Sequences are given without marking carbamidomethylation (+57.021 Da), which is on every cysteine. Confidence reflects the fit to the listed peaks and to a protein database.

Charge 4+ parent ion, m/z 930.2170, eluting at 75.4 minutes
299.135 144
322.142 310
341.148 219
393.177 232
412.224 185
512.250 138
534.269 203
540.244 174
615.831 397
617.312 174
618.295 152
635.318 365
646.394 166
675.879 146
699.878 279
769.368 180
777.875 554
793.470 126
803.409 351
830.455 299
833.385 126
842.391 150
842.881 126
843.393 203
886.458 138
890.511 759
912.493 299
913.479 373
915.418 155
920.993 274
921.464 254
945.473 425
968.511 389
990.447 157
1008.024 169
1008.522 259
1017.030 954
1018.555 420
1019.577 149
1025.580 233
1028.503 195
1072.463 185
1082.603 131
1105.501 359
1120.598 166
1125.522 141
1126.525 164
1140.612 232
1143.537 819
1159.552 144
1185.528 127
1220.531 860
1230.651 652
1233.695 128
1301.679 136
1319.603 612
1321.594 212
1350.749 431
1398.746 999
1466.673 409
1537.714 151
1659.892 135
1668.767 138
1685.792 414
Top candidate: GTAAENKENLDPSNLMPPPNQTPAPDQPFALSTVR
Conf.: high
Modified residues: none; Mass error: +7.6 ppm; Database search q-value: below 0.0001; From protein: Holocytochrome c-type synthase (HCCS, P53701); Protein positions: 70-104; Observed mass: 3716.839 Da
Identified fragments: PSN internal = 299.135; PDQ internal = 341.148; PSNL internal = 412.224; PPPNQ internal = 534.269; y11++ = 615.831; PPPNQT internal = 635.318; y6 = 646.394; y13++ = 699.878; b15-NH3++ = 769.368; b15++ = 777.875; y7 = 793.470; b16++ = 843.393; y8 = 890.511; b9 = 915.418; y18++ = 968.511; y19-H2O++ = 1008.024; y19-NH3++ = 1008.522; y19++ = 1017.030; y9 = 1018.555; b10 = 1028.503; b11-H2O = 1125.522; b11-H2O iso1 = 1126.525; b11 = 1143.537; y11 = 1230.651; y12 = 1301.679; y13 = 1398.746; b15-NH3 = 1537.714; b16-NH3 = 1668.767; b16 = 1685.792

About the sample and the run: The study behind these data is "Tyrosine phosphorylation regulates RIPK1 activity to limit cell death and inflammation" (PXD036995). Biological source: Homo sapiens. Sample conditions: strain: HEK293T; material: cells; genotype: overexpression of Flag-tagged human RIPK1; treatment: anti-Flag pull-down of Flag-RIPK1; extract: anti-Flag immunoprecipitate, in-gel tryptic digest. Digested with trypsin. Fragmentation by HCD; spectra measured on Orbitrap Fusion.